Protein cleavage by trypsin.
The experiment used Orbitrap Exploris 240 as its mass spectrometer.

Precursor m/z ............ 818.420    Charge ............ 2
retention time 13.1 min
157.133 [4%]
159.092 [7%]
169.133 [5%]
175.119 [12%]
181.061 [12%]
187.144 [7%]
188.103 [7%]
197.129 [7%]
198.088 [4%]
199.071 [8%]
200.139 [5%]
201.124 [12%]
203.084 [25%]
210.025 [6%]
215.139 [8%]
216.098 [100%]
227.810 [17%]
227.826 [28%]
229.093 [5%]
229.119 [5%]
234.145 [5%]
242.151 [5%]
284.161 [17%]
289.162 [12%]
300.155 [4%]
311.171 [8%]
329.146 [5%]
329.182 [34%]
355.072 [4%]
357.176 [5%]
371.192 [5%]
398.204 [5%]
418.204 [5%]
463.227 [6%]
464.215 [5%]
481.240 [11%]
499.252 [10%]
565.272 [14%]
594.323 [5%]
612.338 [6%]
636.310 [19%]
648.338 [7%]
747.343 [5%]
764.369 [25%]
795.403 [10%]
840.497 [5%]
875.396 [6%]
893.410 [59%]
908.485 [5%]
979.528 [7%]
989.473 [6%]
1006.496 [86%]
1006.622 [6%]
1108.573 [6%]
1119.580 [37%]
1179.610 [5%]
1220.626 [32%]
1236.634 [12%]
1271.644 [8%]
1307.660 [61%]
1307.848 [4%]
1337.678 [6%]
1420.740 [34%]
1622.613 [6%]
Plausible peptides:
  SQLSTIIEQAFENR 99%
Formula: C70H114N20O25
Calculated mass: 1634.8264 Da
Intensity explained: 71%
Backbone bonds with an ion: 12 of 13
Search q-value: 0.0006
Measured neutral mass: 1634.825 Da
Interpreted peaks: {"175.119": "y1", "289.162": "y2", "418.204": "y3", "565.272": "y4", "636.310": "y5", "764.369": "y6", "893.410": "y7", "1006.496": "y8", "1119.580": "y9", "1220.626": "y10", "1307.660": "y11", "1420.740": "y12", "216.098": "b2", "329.182": "b3", "747.343": "y6-NH3", "875.396": "y7-H2O", "989.473": "y8-NH3", "198.088": "b2-H2O", "199.071": "b2-NH3", "311.171": "b3-H2O", "398.204": "b4-H2O", "499.252": "b5-H2O", "612.338": "b6-H2O", "188.103": "a2", "187.144": "int TI-CO", "197.129": "int TI-H2O", "201.124": "int LS", "215.139": "int TI", "242.151": "int QL", "329.146": "int EQA", "371.192": "int IEQ"}